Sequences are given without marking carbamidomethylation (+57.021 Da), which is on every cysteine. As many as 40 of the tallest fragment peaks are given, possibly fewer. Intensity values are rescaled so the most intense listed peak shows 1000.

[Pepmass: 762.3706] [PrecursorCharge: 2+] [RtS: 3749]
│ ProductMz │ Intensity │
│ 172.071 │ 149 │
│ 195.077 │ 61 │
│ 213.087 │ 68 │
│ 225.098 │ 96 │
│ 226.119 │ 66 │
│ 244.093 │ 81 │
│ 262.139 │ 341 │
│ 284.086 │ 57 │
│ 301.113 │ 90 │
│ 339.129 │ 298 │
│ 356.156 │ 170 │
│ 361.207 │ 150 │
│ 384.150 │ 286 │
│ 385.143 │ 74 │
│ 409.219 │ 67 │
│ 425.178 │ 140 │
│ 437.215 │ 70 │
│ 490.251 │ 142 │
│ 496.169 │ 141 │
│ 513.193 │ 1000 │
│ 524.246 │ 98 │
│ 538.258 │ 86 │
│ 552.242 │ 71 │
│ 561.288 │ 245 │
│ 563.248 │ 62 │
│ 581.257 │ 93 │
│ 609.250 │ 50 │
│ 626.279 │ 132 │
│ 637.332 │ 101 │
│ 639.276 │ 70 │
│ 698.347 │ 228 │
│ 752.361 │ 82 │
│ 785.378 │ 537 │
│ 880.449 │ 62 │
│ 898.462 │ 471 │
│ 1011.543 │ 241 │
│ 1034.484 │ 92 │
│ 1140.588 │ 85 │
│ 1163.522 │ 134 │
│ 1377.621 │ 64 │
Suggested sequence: (pyro)-QTGNELLSHAEVDK
Conf.: very high, 99%
Chemical formula: C64H102N18O25 | Explained intensity: 82% | Cleavages seen: 11 of 13 | Protein: Sulfurtransferase, predicted redox protein, regulator of disulfide-bond formation (sirA, Q1LQ79) | Taxon: Cupriavidus metallidurans | Observed mass: 1522.727 Da | Order not shown by the fragments: Q1-T2, G3-N4
Peak annotations:
internal-GN	172.071
b2-H2O	195.077
b2	213.087
internal-SH	225.098
internal-NE	244.093
y2	262.139
internal-GNE	301.113
a4	356.156
y3	361.207
b4	384.150
internal-LSHA	409.219
internal-SHAE	425.178
internal-HAEV	437.215
y4	490.251
b5-NH3	496.169
b5	513.193
y5	561.288
b6-NH3	609.250
b6	626.279
y6	698.347
y7	785.378
y8-H2O	880.449
y8	898.462
y9	1011.543
b10	1034.484
y10	1140.588
b11	1163.522
b13	1377.621

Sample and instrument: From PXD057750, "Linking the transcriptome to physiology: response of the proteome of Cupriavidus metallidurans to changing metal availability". The sample originates from Cupriavidus metallidurans CH34. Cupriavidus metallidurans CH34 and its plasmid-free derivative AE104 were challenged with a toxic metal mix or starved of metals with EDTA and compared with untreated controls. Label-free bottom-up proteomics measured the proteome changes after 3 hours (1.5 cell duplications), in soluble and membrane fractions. Cleavage enzyme: trypsin. Acquisition details: instrument Orbitrap Exploris 480, fragmentation HCD.